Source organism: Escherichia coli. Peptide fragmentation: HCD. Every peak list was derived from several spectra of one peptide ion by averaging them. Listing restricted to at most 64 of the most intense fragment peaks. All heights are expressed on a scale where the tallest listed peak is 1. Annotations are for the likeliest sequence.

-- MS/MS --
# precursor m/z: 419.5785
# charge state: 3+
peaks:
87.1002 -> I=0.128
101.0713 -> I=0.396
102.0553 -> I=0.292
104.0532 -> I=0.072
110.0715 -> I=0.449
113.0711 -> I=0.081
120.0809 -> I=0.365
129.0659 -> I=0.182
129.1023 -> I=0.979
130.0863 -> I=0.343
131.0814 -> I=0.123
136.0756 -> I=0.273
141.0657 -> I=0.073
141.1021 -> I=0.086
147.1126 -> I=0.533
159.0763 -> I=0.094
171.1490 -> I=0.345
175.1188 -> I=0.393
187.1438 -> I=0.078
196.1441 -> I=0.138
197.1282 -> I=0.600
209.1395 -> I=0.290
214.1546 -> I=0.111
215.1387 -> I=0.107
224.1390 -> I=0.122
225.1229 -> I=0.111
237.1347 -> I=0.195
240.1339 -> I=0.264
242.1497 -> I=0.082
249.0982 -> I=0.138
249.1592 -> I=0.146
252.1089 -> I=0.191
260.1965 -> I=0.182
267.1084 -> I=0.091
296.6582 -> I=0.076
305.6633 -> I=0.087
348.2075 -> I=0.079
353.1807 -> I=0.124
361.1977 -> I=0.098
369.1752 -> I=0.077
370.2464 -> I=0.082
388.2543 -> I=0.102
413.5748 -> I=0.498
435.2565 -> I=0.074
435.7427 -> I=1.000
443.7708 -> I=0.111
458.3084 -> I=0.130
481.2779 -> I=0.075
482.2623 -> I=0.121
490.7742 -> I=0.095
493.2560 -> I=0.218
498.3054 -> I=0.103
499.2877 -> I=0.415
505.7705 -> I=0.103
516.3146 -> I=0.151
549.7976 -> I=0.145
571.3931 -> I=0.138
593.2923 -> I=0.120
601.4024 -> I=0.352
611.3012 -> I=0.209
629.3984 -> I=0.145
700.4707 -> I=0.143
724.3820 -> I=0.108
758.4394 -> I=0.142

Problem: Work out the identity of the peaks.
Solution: y1 +K = 147.1126 | y2 +L = 260.1965 | y3 +Q = 388.2543 | y4 +Q = 516.3146 | y5 +L = 629.3984 | y6 +E = 758.4394 | y7++ +K = 443.7708 | b2 +QL = 242.1497 | b4 +EK = 499.2877 | y1-H2O = 129.1023 | y1-NH3 = 130.0863 | y3-H2O = 370.2464 | y4-H2O = 498.3054 | b2-H2O = 224.1390 | b2-NH3 = 225.1229 | b3-H2O = 353.1807 | b4-H2O = 481.2779 | b4-NH3 = 482.2623 | b5-NH3 = 611.3012 | b5-H2O++ = 305.6633 | b6-NH3 = 724.3820 | a1 = 101.0713 | a2 = 214.1546 | precursor-H2O+++ = 413.5748 | imm E = 102.0553

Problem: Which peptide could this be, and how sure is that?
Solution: QLEKELQQLK
Match probability: 99%

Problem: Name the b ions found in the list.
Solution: b2 and b4.

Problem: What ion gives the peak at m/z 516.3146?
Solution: The peak at m/z 516.3146 belongs to y4, i.e. the last 4 residues (QQLK), charge 1+.

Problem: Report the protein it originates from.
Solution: Alanine--tRNA ligase (alaS, P00957), residues 741 to 750.